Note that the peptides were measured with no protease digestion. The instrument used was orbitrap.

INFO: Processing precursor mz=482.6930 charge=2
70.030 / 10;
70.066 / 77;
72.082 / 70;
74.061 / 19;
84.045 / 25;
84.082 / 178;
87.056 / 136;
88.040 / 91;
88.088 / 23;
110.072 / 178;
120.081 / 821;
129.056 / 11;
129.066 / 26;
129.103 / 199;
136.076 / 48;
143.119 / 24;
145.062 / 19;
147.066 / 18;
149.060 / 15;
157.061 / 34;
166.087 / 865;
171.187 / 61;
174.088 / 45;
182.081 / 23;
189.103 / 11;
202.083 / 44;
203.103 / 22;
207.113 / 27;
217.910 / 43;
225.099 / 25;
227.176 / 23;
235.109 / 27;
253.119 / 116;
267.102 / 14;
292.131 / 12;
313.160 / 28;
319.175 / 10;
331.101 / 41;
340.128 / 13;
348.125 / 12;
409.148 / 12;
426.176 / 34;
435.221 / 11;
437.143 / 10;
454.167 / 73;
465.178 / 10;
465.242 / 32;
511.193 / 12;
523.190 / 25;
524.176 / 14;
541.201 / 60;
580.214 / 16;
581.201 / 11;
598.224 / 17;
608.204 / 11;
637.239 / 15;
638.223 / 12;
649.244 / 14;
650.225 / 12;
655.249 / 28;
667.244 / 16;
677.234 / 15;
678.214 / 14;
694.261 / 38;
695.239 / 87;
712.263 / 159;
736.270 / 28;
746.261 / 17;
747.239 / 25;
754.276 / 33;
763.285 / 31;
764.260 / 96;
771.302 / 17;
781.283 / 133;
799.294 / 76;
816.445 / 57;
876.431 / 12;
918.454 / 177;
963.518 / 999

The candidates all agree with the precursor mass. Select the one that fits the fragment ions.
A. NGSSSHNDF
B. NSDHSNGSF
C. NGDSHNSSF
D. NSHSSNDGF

Option: B; peptide: NSDHSNGSF.

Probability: 0.99
Peaks accounted for: [(166.087, "y1"), (253.119, "y2"), (202.083, "b2"), (454.167, "b4"), (541.201, "b5"), (655.249, "b6"), (712.263, "b7"), (799.294, "b8"), (235.109, "y2-H2O"), (292.131, "y3-H2O"), (437.143, "b4-NH3"), (523.190, "b5-H2O"), (524.176, "b5-NH3"), (637.239, "b6-H2O"), (638.223, "b6-NH3"), (694.261, "b7-H2O"), (695.239, "b7-NH3"), (348.125, "b7-NH3 2+"), (781.283, "b8-H2O"), (87.056, "a1"), (174.088, "a2"), (426.176, "a4"), (771.302, "a8"), (145.062, "internal GS"), (225.099, "internal HS"), (340.128, "internal SDH"), (88.040, "imm D"), (110.072, "imm H"), (120.081, "imm F")]